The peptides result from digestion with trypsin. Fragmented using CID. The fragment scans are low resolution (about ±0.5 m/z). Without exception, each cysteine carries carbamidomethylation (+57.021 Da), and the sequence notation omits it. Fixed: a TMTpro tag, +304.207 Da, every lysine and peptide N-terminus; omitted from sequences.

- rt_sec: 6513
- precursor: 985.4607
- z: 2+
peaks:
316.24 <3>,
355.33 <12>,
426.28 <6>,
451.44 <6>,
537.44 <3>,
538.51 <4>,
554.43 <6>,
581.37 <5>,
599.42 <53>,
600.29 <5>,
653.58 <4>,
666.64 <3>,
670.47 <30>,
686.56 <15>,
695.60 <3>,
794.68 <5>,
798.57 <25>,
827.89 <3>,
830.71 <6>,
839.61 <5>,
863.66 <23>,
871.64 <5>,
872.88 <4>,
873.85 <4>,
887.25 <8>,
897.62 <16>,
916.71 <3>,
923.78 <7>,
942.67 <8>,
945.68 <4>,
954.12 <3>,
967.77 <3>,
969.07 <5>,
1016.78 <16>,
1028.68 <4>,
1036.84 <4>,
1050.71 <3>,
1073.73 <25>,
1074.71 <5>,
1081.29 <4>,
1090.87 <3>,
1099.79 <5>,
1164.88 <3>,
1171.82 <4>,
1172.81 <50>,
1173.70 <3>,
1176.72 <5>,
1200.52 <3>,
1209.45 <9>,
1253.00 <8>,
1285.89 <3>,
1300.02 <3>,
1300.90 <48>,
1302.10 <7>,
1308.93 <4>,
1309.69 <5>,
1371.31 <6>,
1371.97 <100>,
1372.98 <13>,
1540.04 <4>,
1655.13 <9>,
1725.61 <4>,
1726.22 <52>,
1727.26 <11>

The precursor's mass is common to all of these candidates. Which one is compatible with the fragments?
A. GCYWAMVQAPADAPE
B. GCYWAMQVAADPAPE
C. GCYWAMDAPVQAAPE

Selected: A, GCYWAMVQAPADAPE. b and y ion matches: 17 for A, 14 for B and 10 for C.

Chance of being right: 0.99
Labelled peaks:
316.24  y3
599.42  y6
670.47  y7
798.57  y8
897.62  y9
1028.68  y10
1099.79  y11
1285.89  y12
871.64  b4
942.67  b5
1073.73  b6
1172.81  b7
1300.90  b8
1371.97  b9
1540.04  b11
1655.13  b12
1726.22  b13
581.37  y6-18
600.29  y6 M+1
1074.71  b6 M+1
1173.70  b7 M+1
1372.98  b9 M+1
1727.26  b13 M+1